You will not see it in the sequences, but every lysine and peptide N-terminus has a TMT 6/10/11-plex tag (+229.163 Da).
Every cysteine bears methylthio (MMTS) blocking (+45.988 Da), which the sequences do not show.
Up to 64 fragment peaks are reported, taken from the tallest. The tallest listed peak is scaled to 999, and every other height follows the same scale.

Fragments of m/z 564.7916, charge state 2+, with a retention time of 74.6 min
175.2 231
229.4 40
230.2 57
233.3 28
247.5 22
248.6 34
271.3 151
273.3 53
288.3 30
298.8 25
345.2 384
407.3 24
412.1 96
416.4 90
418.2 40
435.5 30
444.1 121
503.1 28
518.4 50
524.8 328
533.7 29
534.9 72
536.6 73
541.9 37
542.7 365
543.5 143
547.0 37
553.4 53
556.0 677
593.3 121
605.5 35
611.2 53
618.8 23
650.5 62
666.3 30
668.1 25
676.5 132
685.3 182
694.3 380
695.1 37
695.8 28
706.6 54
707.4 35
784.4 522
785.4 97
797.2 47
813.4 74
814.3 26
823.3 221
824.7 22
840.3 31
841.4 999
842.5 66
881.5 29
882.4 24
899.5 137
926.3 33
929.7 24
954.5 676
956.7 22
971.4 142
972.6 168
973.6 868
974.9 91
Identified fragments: y1 at 175.2, y2-NH3 at 271.3, y2 at 288.3, b1 at 345.2, a2 at 416.4, y3-NH3 at 418.2, b2 at 444.1, y4-H2O at 518.4, parent-H2O++ at 556.0, b3 at 593.3, a4 at 666.3, b4-H2O at 676.5, y5 at 685.3, b4 at 694.3, b4 iso1 at 695.1, y6 at 784.4, y6 iso1 at 785.4, a5 at 813.4, b5-H2O at 823.3, b5 at 841.4, b5 iso1 at 842.5, b6 at 954.5
Top candidate: DVCTFLR
Estimated confidence: confident, 99%
Mods: only the fixed ones
Formula: C46[13C]4H82N11[15N]O13S2
Explained intensity: 60%
Cleavages seen: 6 of 6
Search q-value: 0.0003
Observed mass: 1127.569 Da
Residues whose order the peaks leave open: none

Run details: Sample species: Homo sapiens. The study builds a cell-free 3D model of myxoid liposarcoma by decellularising patient-derived xenograft tumours grown in nude mice. Mass spectrometry characterised the protein composition of the scaffolds (four replicates), which were then repopulated with sarcoma cells with or without FUS::DDIT3 expression and studied by RNA sequencing. Sample conditions: material: decellularised tumour scaffold; clinical group: myxoid liposarcoma. The digestion used trypsin. Instrument = Orbitrap Fusion; fragmentation = CID. Fragment m/z values are accurate only to about 0.5.